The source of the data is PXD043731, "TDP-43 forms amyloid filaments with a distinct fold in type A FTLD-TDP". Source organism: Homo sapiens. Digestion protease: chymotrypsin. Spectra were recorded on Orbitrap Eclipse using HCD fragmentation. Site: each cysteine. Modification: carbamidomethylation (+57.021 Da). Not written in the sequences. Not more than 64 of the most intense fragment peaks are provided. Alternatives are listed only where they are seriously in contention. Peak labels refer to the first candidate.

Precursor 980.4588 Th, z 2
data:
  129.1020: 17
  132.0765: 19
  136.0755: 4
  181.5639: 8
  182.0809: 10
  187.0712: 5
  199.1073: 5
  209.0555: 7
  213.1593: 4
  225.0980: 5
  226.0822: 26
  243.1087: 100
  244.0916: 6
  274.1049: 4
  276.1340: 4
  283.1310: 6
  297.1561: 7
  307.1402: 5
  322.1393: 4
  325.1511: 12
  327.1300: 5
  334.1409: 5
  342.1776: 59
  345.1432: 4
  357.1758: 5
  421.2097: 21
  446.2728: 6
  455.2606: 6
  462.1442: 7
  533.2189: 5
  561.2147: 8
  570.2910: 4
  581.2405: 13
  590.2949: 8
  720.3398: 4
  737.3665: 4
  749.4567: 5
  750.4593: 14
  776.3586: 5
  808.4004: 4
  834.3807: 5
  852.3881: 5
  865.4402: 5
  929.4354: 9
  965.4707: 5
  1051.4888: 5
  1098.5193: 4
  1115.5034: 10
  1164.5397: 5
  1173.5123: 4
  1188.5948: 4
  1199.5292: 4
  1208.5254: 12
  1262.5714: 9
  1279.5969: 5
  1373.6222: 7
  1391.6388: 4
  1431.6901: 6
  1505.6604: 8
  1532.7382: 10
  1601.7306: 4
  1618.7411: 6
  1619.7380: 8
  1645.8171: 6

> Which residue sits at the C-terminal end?
Tyrosine, symbol Y.

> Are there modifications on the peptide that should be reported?
Modifications to report: none.

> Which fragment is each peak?
y1 182.0809, y2 283.1310, y8 929.4354, y10 1115.5034, y11 1262.5714, y13 1505.6604, y14 1618.7411, b2 243.1087, b3 342.1776, b4 455.2606, b5 570.2910, y3-H2O 322.1393, y12-NH3 1373.6222, y14-NH3 1601.7306, b2-H2O 225.0980, b2-NH3 226.0822, b3-NH3 325.1511, GE internal 187.0712, VL internal 213.1593, DQ internal 244.0916, DGT internal 274.1049, QF internal 276.1340, FGE internal 334.1409, ADGT internal 345.1432, LDQ internal 357.1758, immonium Y 136.0755, y14 M+1 1619.7380

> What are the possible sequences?
NQVLDQFGEKFQADGTY
Match confidence: 99%

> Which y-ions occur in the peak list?
y1, y2, y8, y10, y11, y13 and y14.